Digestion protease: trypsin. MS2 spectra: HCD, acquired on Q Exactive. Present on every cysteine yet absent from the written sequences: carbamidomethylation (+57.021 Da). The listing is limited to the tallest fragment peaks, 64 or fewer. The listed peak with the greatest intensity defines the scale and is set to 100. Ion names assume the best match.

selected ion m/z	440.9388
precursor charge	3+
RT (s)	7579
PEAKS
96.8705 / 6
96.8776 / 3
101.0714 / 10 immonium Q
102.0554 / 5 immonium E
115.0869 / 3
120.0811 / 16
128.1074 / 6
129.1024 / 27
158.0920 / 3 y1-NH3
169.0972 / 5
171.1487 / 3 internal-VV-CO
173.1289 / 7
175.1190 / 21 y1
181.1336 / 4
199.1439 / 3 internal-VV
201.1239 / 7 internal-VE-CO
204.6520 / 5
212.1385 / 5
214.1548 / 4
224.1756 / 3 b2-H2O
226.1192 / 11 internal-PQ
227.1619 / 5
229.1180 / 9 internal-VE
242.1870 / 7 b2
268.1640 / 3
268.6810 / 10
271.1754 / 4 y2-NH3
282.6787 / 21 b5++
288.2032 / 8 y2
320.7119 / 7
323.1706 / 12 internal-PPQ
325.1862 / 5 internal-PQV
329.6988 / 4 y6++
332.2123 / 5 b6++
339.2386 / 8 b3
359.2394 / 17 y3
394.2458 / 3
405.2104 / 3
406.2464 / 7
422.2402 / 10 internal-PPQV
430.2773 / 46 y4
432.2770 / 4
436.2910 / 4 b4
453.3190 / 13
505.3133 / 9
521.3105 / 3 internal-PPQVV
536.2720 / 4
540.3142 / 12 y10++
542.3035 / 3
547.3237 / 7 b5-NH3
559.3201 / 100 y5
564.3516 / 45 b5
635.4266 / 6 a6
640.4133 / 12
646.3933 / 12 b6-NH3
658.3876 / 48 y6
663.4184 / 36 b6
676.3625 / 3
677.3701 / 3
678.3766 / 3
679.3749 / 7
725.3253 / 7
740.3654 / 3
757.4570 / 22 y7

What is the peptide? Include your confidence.
KLPPQVVEAALR
Confidence: very high, 99%

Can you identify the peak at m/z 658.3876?
Ion: y6. m/z: 658.3876. Corresponds to the last 6 residues (VEAALR), charge 1+.

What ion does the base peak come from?
m/z: 559.3201 | Ion: y5 | Description: the last 5 residues (EAALR), charge 1+